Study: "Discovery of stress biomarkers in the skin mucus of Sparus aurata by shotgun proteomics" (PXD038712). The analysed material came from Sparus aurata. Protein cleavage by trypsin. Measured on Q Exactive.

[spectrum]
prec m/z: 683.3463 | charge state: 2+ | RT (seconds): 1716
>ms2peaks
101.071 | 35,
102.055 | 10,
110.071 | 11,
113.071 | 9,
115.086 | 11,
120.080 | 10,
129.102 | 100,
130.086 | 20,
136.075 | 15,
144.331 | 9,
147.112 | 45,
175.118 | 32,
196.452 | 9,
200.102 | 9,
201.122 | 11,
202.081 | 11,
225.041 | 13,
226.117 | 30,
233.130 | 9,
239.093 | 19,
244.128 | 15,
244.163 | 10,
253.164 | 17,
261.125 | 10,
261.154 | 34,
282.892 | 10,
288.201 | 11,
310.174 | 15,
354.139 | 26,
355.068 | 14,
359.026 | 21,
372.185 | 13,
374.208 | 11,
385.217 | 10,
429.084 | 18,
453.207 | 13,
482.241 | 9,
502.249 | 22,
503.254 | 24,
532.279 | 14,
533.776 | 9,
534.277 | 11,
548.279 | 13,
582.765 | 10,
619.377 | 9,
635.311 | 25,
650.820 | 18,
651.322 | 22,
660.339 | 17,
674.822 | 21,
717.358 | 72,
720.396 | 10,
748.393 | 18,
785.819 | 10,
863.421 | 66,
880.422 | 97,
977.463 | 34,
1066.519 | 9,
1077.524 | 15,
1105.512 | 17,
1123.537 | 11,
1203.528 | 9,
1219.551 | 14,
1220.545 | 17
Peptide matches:
* LRDYSLDNQNK | strong
Modified residues: none; Elemental formula: C57H92N18O21; Calculated monoisotopic mass: 1364.6684 Da; Precursor mass error: +7.0 ppm; Share of listed intensity explained: 45%; Cleavages seen: 8 of 10; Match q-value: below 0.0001; Species: Sparus aurata
Peak assignments: 129.102 is y1-18; 863.421 is b7; 147.112 is y1; 101.071 is imm Q; 977.463 is b8; 261.154 is y2; 635.311 is b5; 503.254 is y4; 674.822 is p-17^2+; 130.086 is y1-17; 748.393 is b6; 253.164 is b2-17; 1220.545 is b10 isotope; 1105.512 is b9; 244.128 is y2-17; 136.075 is imm Y; 1077.524 is a9; 1219.551 is b10; 548.279 is b4; 372.185 is y3-17; 385.217 is b3; 720.396 is a6